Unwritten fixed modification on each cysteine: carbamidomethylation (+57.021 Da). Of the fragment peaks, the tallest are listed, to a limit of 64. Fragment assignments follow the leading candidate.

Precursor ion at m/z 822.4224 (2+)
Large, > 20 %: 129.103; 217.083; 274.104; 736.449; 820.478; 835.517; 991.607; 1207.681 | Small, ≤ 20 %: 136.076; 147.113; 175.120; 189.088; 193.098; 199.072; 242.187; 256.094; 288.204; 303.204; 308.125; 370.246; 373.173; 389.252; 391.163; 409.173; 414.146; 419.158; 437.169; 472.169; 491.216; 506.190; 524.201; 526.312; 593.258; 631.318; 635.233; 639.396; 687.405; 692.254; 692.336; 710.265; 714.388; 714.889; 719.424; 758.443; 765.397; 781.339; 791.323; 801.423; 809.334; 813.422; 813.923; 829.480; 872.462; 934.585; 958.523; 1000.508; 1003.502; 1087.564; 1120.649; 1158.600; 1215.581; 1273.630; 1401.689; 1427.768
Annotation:
  136.076 imm. Y
  175.120 y1
  189.088 a2
  199.072 b2-18
  217.083 b2
  256.094 b3-18
  274.104 b3
  288.204 y2
  308.125 int(GYS)
  373.173 int(SEGV)
  389.252 y3
  409.173 a4
  419.158 b4-18
  437.169 b4
  506.190 b5-18
  524.201 b5
  526.312 y4
  635.233 b6-18
  639.396 y5
  692.254 b7-18
  710.265 b7
  714.388 y13^2
  714.889 y13^2+i
  719.424 y6-17
  736.449 y6
  781.339 a8
  791.323 b8-18
  809.334 b8
  813.422 precursor-18^2
  813.923 precursor-18^2+i
  835.517 y7
  934.585 y8
  991.607 y9
  1120.649 y10
  1207.681 y11
  1427.768 y13
Peptide: SEGYSEGVVPLHTLR (99%)
PTMs: none | Formula: C72H114N20O24 | Theoretical neutral mass: 1642.8315 Da | Mass error: -0.8 ppm | Explained intensity: 73% | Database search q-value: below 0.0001 | Neutral mass: 1642.830 Da | Stretches of unproven order: S1-E2
Probable co-eluting peptide: IKQDAEEAAAALEGVK, 2+, precursor 821.94. Ions: y1 147.113, b2 242.187, y3 303.204, b3 370.246, y7 687.405, y8 758.443, y9 829.480, y10 958.523, y11 1087.564, y12 1158.600, y13 1273.630, y14 1401.689

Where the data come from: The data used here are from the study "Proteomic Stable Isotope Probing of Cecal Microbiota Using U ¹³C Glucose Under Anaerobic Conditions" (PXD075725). Sample conditions: organism: mouse cecal microbiota; treatment: 100% U-13C glucose labelling; medium: deoxygenated M9 medium with 0.3 g/L sodium thioglycolate; setting: anaerobic incubation. Proteolytic enzyme: trypsin. The peptide ions were fragmented by HCD; the mass spectrometer was Orbitrap Fusion Lumos.